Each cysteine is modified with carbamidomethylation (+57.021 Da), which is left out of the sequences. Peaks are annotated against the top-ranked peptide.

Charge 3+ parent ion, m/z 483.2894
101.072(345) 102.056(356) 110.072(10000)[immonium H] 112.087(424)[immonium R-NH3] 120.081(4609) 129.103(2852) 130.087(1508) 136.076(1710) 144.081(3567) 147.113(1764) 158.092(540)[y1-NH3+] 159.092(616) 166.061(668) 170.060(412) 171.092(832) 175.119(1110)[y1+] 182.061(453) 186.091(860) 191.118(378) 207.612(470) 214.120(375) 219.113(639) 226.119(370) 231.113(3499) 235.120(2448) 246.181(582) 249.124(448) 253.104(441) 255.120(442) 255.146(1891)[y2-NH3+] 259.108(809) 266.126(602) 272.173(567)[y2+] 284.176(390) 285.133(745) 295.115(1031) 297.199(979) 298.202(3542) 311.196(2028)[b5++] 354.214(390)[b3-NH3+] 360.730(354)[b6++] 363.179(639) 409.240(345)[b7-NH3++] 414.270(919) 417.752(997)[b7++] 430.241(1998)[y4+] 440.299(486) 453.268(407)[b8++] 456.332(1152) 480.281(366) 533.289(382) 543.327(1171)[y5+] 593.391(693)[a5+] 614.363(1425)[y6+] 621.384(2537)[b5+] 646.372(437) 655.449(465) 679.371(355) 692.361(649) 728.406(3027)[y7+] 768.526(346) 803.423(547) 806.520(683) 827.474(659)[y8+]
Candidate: RLTLHVNALSAPR [99%]
Mods: none
Formula: C63H110N22O17
Calculated monoisotopic mass: 1446.8419 Da
Mass error: +3.1 ppm
Bonds covered: 7 of 12
Species: Nitrospira moscoviensis
Order not shown by the fragments: R1-H5, S10-A11

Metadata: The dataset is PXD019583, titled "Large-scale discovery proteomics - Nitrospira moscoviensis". Sample origin: Nitrospira moscoviensis. Sample details: strain: M-1; genome: NZ_CP011801.1; material: cells; medium: NOB mineral salts medium with nitrite; setting: membrane bioreactor, steady state; extract: membrane protein fraction (DDM solubilised). Protease: trypsin. Instrument: Q Exactive.